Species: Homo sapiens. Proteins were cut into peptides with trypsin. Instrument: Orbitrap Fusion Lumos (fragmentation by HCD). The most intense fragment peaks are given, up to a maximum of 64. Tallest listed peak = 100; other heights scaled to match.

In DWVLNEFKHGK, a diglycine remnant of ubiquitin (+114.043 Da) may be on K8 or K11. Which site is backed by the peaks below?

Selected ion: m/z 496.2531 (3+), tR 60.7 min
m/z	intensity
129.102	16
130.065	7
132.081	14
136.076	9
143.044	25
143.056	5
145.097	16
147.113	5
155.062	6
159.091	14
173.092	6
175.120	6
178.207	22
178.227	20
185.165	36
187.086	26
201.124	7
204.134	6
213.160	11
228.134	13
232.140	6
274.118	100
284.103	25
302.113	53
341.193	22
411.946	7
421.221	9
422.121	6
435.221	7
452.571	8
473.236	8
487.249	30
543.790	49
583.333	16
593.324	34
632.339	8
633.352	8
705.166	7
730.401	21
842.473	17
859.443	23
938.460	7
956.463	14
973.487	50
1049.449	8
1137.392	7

Result: site K8, DWVLNEFK[GG]HGK. For y1 at 147.113, y2 at 204.134 and y3 at 341.193, K8 gives a match and placement on K11 gives none.

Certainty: 99%
Interpreted peaks: y1 (147.113), y2 (204.134), y3 (341.193), y4 (583.333), y5 (730.401), y6 (859.443), y7 (973.487), y7++ (487.249), y8++ (543.790), y9++ (593.324), b2 (302.113), y1-H2O (129.102), y6-H2O++ (421.221), y7-NH3 (956.463), b2-H2O (284.103), a2 (274.118), internal-VL-CO (185.165), internal-VL (213.160), internal-LN (228.134), imm(W) (159.091)